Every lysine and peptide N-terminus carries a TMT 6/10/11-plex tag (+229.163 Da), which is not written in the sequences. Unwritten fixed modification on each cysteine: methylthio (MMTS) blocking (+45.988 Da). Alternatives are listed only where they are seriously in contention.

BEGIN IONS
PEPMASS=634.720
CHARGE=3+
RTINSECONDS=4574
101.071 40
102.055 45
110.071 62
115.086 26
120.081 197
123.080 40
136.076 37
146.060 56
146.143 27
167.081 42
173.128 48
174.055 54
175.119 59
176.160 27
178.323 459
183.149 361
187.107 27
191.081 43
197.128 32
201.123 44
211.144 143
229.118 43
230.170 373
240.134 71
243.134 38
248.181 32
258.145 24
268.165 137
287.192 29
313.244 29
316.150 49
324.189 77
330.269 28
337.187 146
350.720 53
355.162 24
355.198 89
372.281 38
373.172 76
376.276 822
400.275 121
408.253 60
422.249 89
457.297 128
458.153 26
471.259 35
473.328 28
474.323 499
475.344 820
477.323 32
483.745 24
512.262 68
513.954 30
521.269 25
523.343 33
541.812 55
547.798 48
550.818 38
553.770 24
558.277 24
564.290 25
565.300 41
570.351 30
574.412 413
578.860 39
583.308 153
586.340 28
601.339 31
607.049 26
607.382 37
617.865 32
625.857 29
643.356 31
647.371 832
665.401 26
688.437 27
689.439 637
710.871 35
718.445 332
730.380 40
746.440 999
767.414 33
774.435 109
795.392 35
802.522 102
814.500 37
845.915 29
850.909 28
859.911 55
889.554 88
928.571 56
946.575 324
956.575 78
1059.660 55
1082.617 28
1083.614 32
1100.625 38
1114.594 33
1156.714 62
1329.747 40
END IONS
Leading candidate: GIGW[+3.9949]VPIGSLDVVK
Confidence: fairly confident, 90%
Molecular formula: C83[13C]8H150N18[15N]2O23
Explained intensity: 68%
Protein: Nebulin (Neb, A0A571BF58)
Order not fixed by the main ion series: none
Annotated peaks: 173.128: int(SL-CO) | 183.149: int(PI-CO) | 197.128: int(VP) | 201.123: int(SL) | 211.144: int(PI) | 229.118: int(LD) | 230.170: tag ion | 240.134: int(IGS-H2O) | 258.145: int(IGS) | 268.165: int(PIG) | 287.192: b1 | 316.150: int(SLD) | 355.198: int(PIGS) | 372.281: a2 | 373.172: int(GSLD) | 376.276: y1 | 400.275: b2 | 457.297: b3 | 475.344: y2 | 570.351: y9-NH3(2+) | 574.412: y3 | 578.860: y9(2+) | 583.308: int(PIGSLD) | 647.371: b4 | 689.439: y4 | 718.445: a5 | 746.440: b5 | 802.522: y5 | 889.554: y6 | 928.571: y7-H2O | 946.575: y7 | 956.575: b7 | 1059.660: y8 | 1082.617: b9-H2O | 1083.614: b9-H2O isotope | 1100.625: b9 | 1156.714: y9

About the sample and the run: The analysed material came from Mus musculus. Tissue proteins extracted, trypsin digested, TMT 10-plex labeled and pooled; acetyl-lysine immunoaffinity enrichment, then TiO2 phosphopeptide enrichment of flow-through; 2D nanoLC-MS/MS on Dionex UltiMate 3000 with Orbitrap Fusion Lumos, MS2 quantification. Sample conditions: strain: C57BL/6J; material: quadriceps muscle; extract: TiO2 phosphopeptide enrichment (acetyl-lysine flow-through); sex: female; mixed groups: young, aged, aged + Corylin, pooled reference. Enzyme used for proteolysis: trypsin. The mass spectrometer was Orbitrap Fusion Lumos.